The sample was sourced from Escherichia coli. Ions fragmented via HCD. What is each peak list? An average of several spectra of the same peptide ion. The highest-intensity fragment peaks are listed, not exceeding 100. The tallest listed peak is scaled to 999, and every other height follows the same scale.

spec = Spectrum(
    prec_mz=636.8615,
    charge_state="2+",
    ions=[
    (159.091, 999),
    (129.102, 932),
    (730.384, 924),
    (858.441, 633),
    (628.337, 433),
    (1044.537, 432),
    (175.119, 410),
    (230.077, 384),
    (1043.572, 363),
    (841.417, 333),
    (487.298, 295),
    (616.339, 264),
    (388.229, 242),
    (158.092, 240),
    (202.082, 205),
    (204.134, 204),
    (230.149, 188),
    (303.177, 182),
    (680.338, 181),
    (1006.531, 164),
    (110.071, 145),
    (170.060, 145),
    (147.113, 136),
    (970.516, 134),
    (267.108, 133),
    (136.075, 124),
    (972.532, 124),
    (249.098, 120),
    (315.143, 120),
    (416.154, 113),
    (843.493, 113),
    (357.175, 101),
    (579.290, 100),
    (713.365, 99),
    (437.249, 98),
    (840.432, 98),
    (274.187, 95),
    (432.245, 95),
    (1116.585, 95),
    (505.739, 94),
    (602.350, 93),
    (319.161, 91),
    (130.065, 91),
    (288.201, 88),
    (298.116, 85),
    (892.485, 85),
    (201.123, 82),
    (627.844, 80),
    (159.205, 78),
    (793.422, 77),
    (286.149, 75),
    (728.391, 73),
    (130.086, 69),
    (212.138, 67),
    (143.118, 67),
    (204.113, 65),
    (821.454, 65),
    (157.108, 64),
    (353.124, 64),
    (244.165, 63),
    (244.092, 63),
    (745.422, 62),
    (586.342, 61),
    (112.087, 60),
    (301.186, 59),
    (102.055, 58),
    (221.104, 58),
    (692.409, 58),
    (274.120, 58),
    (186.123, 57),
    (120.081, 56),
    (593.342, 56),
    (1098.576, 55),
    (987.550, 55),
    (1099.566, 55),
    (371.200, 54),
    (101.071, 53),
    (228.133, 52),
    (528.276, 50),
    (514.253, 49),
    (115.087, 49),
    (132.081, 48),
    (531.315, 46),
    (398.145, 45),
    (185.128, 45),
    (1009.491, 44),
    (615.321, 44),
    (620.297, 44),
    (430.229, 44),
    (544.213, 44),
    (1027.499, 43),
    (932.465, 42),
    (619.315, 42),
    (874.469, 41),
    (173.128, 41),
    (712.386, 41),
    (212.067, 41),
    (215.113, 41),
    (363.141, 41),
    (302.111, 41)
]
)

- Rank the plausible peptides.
  1. TKAELQAVLDGK - 0.99

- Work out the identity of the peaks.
  101.071: immonium Q
102.055: immonium E
129.102: y1-H2O
130.086: y1-NH3
147.113: y1
186.123: y2-H2O
204.134: y2
212.138: b2-H2O
230.149: b2
301.186: b3
319.161: y3
430.229: b4
432.245: y4
531.315: y5
586.342: y11²⁺
602.350: y6
843.493: y8
972.532: y9
1043.572: y10

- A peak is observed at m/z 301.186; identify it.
  It is b3 at m/z 301.186: the first 3 residues (TKA), charge 1+.